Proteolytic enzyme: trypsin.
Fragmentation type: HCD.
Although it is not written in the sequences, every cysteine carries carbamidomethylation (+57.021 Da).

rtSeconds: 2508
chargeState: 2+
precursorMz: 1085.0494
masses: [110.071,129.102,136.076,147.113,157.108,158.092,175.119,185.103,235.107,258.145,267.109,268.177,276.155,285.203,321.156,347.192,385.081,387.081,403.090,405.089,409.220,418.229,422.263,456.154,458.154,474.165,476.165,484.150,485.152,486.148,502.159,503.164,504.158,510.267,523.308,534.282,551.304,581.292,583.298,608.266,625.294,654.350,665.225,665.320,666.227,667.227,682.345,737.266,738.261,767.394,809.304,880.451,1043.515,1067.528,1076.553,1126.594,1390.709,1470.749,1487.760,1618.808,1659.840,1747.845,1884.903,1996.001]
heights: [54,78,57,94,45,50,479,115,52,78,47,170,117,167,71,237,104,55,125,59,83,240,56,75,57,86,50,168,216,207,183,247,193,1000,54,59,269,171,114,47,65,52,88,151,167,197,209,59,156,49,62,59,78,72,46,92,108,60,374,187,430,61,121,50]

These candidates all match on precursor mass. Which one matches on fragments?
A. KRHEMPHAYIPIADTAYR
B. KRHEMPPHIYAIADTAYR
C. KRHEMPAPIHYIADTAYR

B

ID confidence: confident, 99%
Fragment matches:
175.119  y1
409.220  y3
510.267  y4
625.294  y5
880.451  y8
1043.515  y9
1390.709  y12
1487.760  y13
1618.808  y14
1747.845  y15
1884.903  y16
285.203  b2
422.263  b3
551.304  b4
682.345  b5
1126.594  b9
1659.840  b14
157.108  y1-18
158.092  y1-17
321.156  y2-17
608.266  y5-17
1470.749  y13-17
268.177  b2-17
534.282  b4-17
665.320  b5-17
523.308  a4
654.350  a5
235.107  internal-YA
267.109  internal-HE
110.071  immonium H
136.076  immonium Y